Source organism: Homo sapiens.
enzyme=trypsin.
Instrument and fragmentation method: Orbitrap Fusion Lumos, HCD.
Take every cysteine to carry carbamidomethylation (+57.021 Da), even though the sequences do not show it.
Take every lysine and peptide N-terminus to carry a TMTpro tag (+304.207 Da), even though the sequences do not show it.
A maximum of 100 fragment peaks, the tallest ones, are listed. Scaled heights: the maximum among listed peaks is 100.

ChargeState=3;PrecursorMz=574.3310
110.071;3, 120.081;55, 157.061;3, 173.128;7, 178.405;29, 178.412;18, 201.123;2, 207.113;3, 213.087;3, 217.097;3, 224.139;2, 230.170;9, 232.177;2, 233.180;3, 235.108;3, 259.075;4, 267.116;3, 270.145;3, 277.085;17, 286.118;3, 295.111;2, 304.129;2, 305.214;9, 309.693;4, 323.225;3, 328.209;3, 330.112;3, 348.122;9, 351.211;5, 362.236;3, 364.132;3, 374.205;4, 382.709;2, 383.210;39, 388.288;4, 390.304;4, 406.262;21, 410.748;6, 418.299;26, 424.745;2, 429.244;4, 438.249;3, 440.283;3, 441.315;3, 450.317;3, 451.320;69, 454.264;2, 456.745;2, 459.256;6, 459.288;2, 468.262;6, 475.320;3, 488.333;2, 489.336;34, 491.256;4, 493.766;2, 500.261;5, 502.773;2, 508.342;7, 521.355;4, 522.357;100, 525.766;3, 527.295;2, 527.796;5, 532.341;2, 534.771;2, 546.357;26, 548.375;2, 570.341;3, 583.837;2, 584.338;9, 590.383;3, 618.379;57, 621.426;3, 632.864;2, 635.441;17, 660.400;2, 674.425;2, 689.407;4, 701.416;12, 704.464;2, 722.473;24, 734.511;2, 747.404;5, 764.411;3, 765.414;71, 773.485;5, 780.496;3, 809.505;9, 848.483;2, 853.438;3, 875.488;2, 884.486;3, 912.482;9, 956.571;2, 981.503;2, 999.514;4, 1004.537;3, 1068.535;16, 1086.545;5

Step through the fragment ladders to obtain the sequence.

The precursor at m/z 574.3310, charge 3+, has a neutral mass of 1719.971 Da.

Reading the y ions from the C-terminus, with water plus a proton (19.018) as the start:
y1 451.320: +432.302 = K(+304.21)
y2 522.357: +71.037 = A
y3 635.441: +113.084 = L/I
y4 722.473: +87.032 = S
y5 809.505: +87.032 = S
y6 956.571: +147.066 = F
Interval from the last y ion to the full peptide (MH+): 764.41 = a gap, not read here

b series (read from the N-terminus; start 1.007, a proton):
b1 418.299: +417.292 = L/I with the terminal +304.21
b2 489.336: +71.037 = A
b3 618.379: +129.043 = E
b4 765.414: +147.035 = M(+15.99)
b5 912.482: +147.068 = F
b6 999.514: +87.032 = S
b7 1086.545: +87.031 = S
Between the last b ion and the whole peptide (MH+ - H2O): 616.42 = a gap, not read here

Result: LAEM(+15.99)FSSLAK, 1719.973 Da (calculated). The masses do not tell L from I, so that choice is not read from the ladders.

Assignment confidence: 99%
Assignments: imm(F) = 120.081, int(SL-CO) = 173.128, int(SL) = 201.123, int(FS-CO) = 207.113, int(FS-H2O) = 217.097, int(FS) = 235.108, int(EM(+15.99)-H2O) = 259.075, int(M(+15.99)F-CO) = 267.116, int(EM(+15.99)) = 277.085, int(M(+15.99)F) = 295.111, intact tag = 305.214, int(AEM(+15.99)-H2O) = 330.112, int(AEM(+15.99)) = 348.122, a1 = 390.304, b1 = 418.299, y1 = 451.320, b2 = 489.336, y2 = 522.357, a3 = 590.383, b3 = 618.379, y3 = 635.441, b4-CH4SO = 701.416, y4-H2O = 704.464, y4 = 722.473, b4-H2O = 747.404, b4 = 765.414, y5 = 809.505, b5-CH4SO = 848.483, a5 = 884.486, b5 = 912.482, y6 = 956.571, b6-H2O = 981.503, b6 = 999.514, b7-H2O = 1068.535, b7 = 1086.545